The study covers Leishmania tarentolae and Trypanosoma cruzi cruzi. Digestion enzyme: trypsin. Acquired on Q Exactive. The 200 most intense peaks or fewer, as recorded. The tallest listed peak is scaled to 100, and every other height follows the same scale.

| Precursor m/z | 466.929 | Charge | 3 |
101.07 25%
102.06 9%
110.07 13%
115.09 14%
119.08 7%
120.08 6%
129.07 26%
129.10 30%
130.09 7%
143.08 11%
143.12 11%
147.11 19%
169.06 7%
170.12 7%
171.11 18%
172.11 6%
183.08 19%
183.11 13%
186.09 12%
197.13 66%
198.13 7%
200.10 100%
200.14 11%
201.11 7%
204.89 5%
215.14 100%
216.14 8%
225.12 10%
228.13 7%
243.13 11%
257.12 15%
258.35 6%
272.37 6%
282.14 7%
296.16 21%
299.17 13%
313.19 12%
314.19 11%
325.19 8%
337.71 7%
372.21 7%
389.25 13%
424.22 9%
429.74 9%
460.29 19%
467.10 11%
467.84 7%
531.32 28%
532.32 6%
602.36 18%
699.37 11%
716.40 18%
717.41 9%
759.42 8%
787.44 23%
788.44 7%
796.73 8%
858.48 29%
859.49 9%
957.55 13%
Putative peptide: EIAQVAANAAANKK
How sure: 0.99
Next best: none close
Modified residues: none | Chemical formula: C59H103N19O20 | Theoretical neutral mass: 1397.7627 Da | Bond coverage: 10 of 13 | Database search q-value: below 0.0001 | Species: Leishmania tarentolae | Measured neutral mass: 1397.765 Da | Order not shown by the fragments: E1-I2, A3-Q4, N12-K13
Assignments: 147.11 y1+; 389.25 y3+; 460.29 y4+; 531.32 y5+; 602.36 y6+; 716.40 y7+; 787.44 y8+; 858.48 y9+; 429.74 y9++; 957.55 y10+; 243.13 b2+; 129.10 y1-H2O+; 130.09 y1-NH3+; 699.37 y7-NH3+; 225.12 b2-H2O+; 296.16 b3-H2O+; 424.22 b4-H2O+; 102.06 a1+; 215.14 a2+; 115.09 internal-AA-CO; 143.08 internal-AA; 143.12 internal-VA-CO; 171.11 internal-VA; 172.11 internal-AQ-CO; 186.09 internal-AN; 200.10 internal-AQ; 200.14 internal-QV-CO; 228.13 internal-QV; 257.12 internal-AAN; 299.17 internal-AQV; 313.19 internal-IAQ; 101.07 Imm-Q; 201.11 internal-AQ 13C; 216.14 a2+ 13C; 532.32 y5+ 13C; 717.41 y7+ 13C; 788.44 y8+ 13C; 859.49 y9+ 13C